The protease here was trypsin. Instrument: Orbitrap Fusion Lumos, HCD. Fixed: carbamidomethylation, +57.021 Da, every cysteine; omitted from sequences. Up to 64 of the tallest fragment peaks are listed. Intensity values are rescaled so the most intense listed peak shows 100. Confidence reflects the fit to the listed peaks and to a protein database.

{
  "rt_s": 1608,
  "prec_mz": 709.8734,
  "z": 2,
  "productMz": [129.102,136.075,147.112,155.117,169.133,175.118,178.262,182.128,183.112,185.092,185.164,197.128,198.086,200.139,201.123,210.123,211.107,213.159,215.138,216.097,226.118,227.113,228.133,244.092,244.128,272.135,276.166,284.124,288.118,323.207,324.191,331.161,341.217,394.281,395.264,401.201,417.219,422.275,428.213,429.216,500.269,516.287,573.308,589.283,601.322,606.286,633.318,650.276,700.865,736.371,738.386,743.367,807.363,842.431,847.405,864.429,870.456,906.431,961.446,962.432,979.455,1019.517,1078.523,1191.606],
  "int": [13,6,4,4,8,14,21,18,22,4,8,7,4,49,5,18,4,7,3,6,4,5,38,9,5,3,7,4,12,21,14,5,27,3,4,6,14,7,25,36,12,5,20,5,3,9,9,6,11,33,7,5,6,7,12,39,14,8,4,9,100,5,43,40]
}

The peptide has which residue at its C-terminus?
That is arginine (R).

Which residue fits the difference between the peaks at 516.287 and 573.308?
Subtraction gives 57.021, which matches the residue mass of glycine (G) (57.021).

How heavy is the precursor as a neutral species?
It is 1417.732 Da, since (m/z − 1.00728) × 2 gives that value.

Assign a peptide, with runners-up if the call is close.
#1 QVLVN(deam)QYGVGANR (0.99)

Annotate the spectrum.
136.075 (Y immonium), 175.118 (y1), 185.164 (int(VL-CO)), 200.139 (a2), 210.123 (b2-H2O), 211.107 (b2-NH3), 213.159 (int(VL)), 216.097 (int(N(deam)Q-CO)), 228.133 (b2), 244.092 (int(N(deam)Q)), 272.135 (y2-NH3), 323.207 (b3-H2O), 324.191 (b3-NH3), 341.217 (b3), 417.219 (y4), 422.275 (b4-H2O), 516.287 (y5), 573.308 (y6), 700.865 (parent-H2O++), 736.371 (y7), 847.405 (y8-NH3), 864.429 (y8), 962.432 (y9-NH3), 979.455 (y9), 1078.523 (y10), 1191.606 (y11)

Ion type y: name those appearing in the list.
y1, y4, y5, y6, y7, y8, y9, y10 and y11.